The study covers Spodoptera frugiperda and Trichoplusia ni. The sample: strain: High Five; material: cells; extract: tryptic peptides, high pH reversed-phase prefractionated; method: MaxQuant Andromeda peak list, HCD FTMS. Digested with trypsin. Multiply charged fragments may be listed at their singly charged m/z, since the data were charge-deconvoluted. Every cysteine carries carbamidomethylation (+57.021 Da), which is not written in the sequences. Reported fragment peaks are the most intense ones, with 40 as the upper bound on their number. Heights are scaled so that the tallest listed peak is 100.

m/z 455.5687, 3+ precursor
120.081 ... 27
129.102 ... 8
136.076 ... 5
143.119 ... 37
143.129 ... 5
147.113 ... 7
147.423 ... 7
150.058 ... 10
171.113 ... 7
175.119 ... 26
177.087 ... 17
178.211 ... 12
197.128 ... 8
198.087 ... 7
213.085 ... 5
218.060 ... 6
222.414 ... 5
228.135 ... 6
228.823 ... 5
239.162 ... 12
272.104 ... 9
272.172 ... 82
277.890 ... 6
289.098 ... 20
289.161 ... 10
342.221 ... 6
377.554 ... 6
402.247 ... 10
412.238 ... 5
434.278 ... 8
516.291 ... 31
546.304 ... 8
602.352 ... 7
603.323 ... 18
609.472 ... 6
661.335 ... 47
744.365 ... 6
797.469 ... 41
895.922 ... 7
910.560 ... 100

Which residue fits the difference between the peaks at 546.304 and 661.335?
Gap: 115.031 | Match: aspartate (D) | Residue mass: 115.027

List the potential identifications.
#1 RIEFDTSNINR (confidence 99%)

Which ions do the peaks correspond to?
120.081  imm(F)
175.119  y1
289.161  y2
402.247  y3
516.291  y4
546.304  b4
603.323  y5
661.335  b5
744.365  b6-H2O

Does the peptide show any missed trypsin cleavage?
1 missed: after R1.

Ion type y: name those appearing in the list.
y1, y2, y3, y4 and y5.

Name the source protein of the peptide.
Phosphatidylinositol 4-phosphate 5-kinase type-1 alpha-like isoform X1 (LOC113504269, A0A7E5WNL7, Trichoplusia ni), residues 617 to 627.

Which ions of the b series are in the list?
b4 and b5.